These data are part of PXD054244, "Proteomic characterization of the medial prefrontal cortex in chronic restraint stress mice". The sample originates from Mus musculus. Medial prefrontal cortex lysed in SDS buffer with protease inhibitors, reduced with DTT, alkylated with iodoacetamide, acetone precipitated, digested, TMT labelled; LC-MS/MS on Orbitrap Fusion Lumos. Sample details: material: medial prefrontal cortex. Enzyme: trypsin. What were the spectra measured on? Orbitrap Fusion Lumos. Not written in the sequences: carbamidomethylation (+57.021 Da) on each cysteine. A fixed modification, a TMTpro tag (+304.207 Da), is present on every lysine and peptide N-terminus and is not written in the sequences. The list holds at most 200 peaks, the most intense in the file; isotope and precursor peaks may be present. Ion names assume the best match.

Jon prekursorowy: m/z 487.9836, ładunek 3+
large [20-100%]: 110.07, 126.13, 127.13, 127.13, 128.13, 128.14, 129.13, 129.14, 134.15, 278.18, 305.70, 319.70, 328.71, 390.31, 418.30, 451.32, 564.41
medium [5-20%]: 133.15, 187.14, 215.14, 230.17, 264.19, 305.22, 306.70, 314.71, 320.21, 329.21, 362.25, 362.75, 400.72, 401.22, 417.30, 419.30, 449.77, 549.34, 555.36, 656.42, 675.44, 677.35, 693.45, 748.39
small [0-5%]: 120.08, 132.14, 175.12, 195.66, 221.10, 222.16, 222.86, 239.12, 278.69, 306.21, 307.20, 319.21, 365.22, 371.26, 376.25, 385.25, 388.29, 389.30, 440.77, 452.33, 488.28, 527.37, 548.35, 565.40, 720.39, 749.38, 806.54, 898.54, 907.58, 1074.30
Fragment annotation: imm(H) = 110.07 | reporter = 126.13 | reporter = 127.13 | reporter = 127.13 | reporter = 128.13 | reporter = 128.14 | reporter = 129.13 | reporter = 129.14 | reporter = 132.14 | reporter = 133.15 | reporter = 134.15 | int(TL-CO) = 187.14 | int(TL) = 215.14 | int(HT-H2O) = 221.10 | int(HT) = 239.12 | b2²⁺ = 278.18 | b2²⁺ isotope = 278.69 | cleaved tag = 305.22 | b3-H2O²⁺ = 319.70 | b3-H2O²⁺ isotope = 320.21 | b3²⁺ = 328.71 | b3²⁺ isotope = 329.21 | b4-H2O²⁺ = 376.25 | b4²⁺ = 385.25 | a1 = 390.31 | b1 = 418.30 | b1 isotope = 419.30 | b5-H2O²⁺ = 440.77 | b5²⁺ = 449.77 | y1 = 451.32 | y1 isotope = 452.33 | a2 = 527.37 | b2 = 555.36 | y2 = 564.41 | y3-H2O = 675.44 | y3 = 693.45 | y4 = 806.54 | b5 = 898.54 | y5 = 907.58
Proposed sequence: IHTLELK (confident)
PTMs: only the fixed ones; Chemical formula: C55[13C]14H118N12[15N]4O17; Precursor mass error: +5.3 ppm; Matched intensity: 84%; Bonds covered: 6 of 6; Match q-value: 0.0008; Protein match: Cell cycle and apoptosis regulator protein 2 (Ccar2, Q8VDP4); Stretches of unproven order: none